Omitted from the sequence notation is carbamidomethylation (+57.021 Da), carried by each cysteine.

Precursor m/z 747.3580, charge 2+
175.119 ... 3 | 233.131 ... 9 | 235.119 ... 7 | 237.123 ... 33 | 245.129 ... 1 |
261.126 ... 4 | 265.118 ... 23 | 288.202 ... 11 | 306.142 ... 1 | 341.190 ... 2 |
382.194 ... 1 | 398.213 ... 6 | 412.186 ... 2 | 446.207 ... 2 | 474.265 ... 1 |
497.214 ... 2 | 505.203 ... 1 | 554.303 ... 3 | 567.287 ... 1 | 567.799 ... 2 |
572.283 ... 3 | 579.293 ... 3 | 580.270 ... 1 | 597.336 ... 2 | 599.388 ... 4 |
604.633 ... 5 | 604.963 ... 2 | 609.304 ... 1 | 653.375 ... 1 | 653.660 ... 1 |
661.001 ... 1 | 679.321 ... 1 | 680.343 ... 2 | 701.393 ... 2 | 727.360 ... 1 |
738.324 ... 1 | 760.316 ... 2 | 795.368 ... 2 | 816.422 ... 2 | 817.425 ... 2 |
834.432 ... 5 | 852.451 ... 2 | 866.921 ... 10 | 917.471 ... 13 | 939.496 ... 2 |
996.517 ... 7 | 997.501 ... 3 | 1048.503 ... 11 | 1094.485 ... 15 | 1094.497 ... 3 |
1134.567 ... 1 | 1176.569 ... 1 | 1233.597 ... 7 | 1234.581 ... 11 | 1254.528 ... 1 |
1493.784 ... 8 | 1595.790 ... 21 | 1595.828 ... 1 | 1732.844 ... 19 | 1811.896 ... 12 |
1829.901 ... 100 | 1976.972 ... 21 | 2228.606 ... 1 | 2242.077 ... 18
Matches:
#1 M(ox)LGQMTDQVADLR (prob. 99%)
Mods: oxidation on M1 | Explained intensity: 15% | Bonds covered: 9 of 12 | Source protein: Vinculin (VCL, P18206) | Location: 327-339 | Protein's organism: Homo sapiens | Neutral mass: 1492.701 Da | Order not fixed by the main ion series: M1-L2, Q8-V9, A10-D11
Fragment ions: [(175.119, "y_1"), (288.202, "y_2"), (474.265, "y_4"), (701.393, "y_6"), (816.422, "y_7"), (917.471, "y_8"), (1048.503, "y_9"), (1176.569, "y_10"), (1233.597, "y_11"), (261.126, "b_2"), (446.207, "b_4"), (580.270, "y_10-NH3++"), (233.131, "a_2")]

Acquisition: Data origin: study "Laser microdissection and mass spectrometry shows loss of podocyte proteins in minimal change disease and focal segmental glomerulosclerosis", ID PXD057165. The sample comes from Homo sapiens. The sample: material: kidney glomeruli (laser-microdissected, FFPE biopsy); clinical group: minimal change disease. Digest: trypsin. Mass spectrometer used: Q Exactive.